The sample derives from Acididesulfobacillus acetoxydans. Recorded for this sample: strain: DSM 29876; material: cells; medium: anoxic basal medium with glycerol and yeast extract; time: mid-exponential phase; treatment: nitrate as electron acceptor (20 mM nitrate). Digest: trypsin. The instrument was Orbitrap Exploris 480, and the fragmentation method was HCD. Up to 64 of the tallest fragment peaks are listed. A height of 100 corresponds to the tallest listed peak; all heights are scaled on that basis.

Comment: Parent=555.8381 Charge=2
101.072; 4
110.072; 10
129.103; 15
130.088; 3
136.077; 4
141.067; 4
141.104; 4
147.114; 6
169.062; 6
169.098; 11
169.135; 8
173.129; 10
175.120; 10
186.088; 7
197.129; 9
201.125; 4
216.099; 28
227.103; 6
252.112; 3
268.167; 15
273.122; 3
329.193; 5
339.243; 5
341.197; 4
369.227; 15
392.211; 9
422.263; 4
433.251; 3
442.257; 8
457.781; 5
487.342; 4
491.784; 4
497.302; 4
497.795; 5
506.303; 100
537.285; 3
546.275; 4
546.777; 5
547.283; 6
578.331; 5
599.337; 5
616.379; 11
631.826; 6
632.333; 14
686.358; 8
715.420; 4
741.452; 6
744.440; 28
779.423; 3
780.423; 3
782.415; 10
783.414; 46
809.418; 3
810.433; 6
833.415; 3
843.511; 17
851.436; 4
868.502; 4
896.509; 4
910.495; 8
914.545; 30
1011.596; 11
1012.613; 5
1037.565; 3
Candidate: VPAVQEAIRK - confident, 99%
Chemical formula: C49H87N15O14; Precursor error: +5.4 ppm; Intensity explained: 48%; Bond coverage: 7 of 9; Source protein: Chaperone protein DnaK (dnaK, A0A8S0WDN3); Residues: 317-326; Taxon: Acididesulfobacillus acetoxydans; Neutral mass: 1109.662 Da; Order not shown by the fragments: A7-R9
Peak annotations: {"147.114": "y(1)", "487.342": "y(4)", "616.379": "y(5)", "744.440": "y(6)", "843.511": "y(7)", "422.263": "y(7)++", "914.545": "y(8)", "457.781": "y(8)++", "1011.596": "y(9)", "506.303": "y(9)++", "197.129": "b(2)", "268.167": "b(3)", "129.103": "y(1)-H2O", "130.088": "y(1)-NH3", "497.302": "y(9)-H2O++", "497.795": "y(9)-NH3++", "169.135": "a(2)", "141.104": "internal PA-CO", "169.098": "internal PA", "101.072": "imm(Q)"}